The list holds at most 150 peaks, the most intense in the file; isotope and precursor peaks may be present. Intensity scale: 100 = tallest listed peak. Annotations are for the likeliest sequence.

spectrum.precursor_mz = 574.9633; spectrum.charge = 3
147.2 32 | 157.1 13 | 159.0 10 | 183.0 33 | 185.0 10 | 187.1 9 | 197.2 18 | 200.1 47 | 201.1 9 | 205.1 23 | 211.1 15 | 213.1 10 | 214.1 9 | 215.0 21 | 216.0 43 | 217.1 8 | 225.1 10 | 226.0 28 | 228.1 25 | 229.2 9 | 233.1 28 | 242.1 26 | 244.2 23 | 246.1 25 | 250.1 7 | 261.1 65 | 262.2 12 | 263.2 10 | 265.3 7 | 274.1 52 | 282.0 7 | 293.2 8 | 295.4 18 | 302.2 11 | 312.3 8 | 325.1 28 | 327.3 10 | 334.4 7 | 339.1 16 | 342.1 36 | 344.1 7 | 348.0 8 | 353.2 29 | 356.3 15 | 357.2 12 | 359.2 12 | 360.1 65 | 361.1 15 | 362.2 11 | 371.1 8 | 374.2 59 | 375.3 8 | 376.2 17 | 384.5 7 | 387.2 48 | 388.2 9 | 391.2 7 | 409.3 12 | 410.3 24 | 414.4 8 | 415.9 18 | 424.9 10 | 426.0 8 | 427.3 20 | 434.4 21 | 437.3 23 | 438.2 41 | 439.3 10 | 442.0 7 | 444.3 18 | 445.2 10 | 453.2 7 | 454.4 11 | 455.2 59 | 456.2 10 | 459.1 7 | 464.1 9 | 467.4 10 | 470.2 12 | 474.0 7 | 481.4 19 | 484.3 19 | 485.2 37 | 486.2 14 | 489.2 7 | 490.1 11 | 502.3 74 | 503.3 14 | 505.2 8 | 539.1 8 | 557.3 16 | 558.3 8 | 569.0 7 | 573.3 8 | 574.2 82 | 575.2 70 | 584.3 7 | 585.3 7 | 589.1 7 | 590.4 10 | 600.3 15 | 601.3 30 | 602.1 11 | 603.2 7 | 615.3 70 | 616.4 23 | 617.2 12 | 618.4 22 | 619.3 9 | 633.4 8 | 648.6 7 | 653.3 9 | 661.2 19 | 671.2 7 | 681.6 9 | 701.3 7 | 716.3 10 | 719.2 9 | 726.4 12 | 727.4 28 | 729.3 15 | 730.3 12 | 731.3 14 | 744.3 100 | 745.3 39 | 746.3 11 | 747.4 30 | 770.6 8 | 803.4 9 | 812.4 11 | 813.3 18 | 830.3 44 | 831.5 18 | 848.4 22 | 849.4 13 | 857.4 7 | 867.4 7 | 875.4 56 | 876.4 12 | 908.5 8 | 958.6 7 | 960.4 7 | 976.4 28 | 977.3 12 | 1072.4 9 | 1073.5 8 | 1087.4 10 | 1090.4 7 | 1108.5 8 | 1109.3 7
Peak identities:
* 147.2 = y(1)
* 200.1 = a(2)
* 228.1 = b(2)
* 261.1 = y(2)
* 325.1 = b(3)-NH3
* 342.1 = b(3)
* 374.2 = y(3)
* 375.3 = y(3) M+1
* 424.9 = b(7)²⁺
* 438.2 = y(7)²⁺
* 455.2 = b(4)
* 456.2 = b(4) M+1
* 489.2 = y(8)²⁺
* 490.1 = b(8)²⁺
* 502.3 = y(4)
* 503.3 = y(4) M+1
* 615.3 = y(5)
* 616.4 = y(5) M+1
* 726.4 = y(6)-H2O
* 729.3 = b(6)-H2O
* 744.3 = y(6)
* 745.3 = y(6) M+1
* 747.4 = b(6)
* 848.4 = b(7)
* 849.4 = b(7) M+1
* 857.4 = y(7)-H2O
* 875.4 = y(7)
* 876.4 = y(7) M+1
* 976.4 = y(8)
* 977.3 = y(8) M+1
* 1090.4 = b(9)-H2O
* 1108.5 = b(9)
Ranking:
#1 QVNIYETMEIQLNK | very strong
Mass error: +1.3 ppm | Matched intensity: 35% | Bond coverage: 11 of 13 | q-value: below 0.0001 | Neutral mass: 1721.868 Da | Order not fixed by the main ion series: Q1-V2, Y5-E6

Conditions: The sample comes from Filifactor alocis. Recorded for this sample: material: cells; medium: fastidious anaerobe agar; time: 3 days; extract: tryptic digest (PreOmics iST). Digest: trypsin. The fragmentation method was HCD, and the measurements were made on Orbitrap Fusion. Low-resolution MS/MS; allow 0.5 m/z on fragment masses.